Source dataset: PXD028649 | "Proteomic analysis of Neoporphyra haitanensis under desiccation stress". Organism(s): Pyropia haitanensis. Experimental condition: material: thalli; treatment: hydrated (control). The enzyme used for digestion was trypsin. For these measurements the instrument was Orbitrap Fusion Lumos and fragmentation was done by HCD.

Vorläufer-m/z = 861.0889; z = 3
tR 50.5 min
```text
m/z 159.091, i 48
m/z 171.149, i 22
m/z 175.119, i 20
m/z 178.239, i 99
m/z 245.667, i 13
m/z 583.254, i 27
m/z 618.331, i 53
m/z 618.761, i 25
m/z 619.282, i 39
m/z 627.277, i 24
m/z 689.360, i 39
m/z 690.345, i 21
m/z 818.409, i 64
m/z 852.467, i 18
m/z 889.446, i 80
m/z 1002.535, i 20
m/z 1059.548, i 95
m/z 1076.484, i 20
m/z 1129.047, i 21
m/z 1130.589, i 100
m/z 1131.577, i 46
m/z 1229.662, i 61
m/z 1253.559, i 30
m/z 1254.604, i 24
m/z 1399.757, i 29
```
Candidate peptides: none found